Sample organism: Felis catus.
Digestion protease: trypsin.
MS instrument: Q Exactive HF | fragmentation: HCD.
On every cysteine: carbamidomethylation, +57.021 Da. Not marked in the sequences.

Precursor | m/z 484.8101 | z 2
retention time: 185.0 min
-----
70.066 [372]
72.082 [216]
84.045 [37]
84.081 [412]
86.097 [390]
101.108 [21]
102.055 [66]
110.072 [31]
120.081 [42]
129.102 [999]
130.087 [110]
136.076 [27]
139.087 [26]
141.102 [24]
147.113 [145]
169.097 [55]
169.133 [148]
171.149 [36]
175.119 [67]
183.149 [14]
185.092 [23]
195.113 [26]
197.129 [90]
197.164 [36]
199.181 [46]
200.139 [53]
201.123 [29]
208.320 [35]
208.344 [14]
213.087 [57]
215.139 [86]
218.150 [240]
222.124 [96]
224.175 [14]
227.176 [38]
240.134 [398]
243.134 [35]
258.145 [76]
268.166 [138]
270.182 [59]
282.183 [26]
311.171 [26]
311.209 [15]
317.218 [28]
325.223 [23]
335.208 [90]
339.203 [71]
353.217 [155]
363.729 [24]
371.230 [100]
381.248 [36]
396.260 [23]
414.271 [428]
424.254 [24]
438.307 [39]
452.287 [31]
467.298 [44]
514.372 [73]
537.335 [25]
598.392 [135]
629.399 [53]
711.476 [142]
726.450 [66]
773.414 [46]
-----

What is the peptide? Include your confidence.
EKLIAPVAK - 99%

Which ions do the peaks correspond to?
147.113 [y1] | 218.150 [y2] | 317.218 [y3] | 414.271 [y4] | 598.392 [y6] | 711.476 [y7] | 258.145 [b2] | 371.230 [b3] | 129.102 [y1-H2O] | 130.087 [y1-NH3] | 200.139 [y2-H2O] | 201.123 [y2-NH3] | 396.260 [y4-H2O] | 240.134 [b2-H2O] | 353.217 [b3-H2O] | 537.335 [b5-H2O] | 102.055 [a1] | 141.102 [int. AP-CO] | 169.097 [int. AP] | 169.133 [int. PV-CO] | 197.129 [int. PV] | 199.181 [int. LI-CO] | 227.176 [int. LI] | 268.166 [int. APV] | 282.183 [int. IAP] | 339.203 [int. APVA] | 381.248 [int. IAPV] | 70.066 [imm(P)] | 72.082 [imm(V)] | 84.045 [imm(E-H2O)] | 84.081 [imm(K-NH3)] | 86.097 [imm(L/I)] | 101.108 [imm(K)]

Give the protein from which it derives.
L-lactate dehydrogenase (LDHB, A0ABI7YQD8), residues 23 to 31.

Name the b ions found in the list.
b2 and b3.